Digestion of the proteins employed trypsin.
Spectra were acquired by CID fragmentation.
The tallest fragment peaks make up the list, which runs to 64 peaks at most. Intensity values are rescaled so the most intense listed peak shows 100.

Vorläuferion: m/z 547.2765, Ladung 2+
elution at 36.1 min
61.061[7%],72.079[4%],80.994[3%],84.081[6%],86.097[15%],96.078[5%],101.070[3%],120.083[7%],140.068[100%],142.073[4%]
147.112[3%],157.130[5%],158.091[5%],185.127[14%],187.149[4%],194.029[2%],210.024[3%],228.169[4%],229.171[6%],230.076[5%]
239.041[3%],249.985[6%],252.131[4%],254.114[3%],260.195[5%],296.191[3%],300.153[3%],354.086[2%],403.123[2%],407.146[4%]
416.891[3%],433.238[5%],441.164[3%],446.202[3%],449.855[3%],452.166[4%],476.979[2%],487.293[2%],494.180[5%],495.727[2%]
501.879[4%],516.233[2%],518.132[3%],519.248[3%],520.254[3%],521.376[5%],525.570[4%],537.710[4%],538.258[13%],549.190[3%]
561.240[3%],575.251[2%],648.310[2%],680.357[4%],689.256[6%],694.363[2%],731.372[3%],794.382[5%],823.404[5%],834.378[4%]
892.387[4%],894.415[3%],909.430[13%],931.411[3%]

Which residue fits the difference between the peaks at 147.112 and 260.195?
Observed 113.083, residue mass 113.084, matched to leucine or isoleucine (L/I).

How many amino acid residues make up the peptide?
Residue count: 9.

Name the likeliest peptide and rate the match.
ALDNYEQIK
Conf.: good

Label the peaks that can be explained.
y1 (147.112), y2 (260.195), y5 (680.357), y7 (909.430), b2 (185.127), b3 (300.153), y7-NH3 (892.387), a2 (157.130), immonium K-NH3 (84.081), immonium L/I (86.097), immonium Q (101.070)

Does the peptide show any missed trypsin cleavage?
Count: 0.

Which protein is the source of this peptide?
Translation initiation factor 2 subunit gamma (eif2G, I3R625), residues 157 to 165.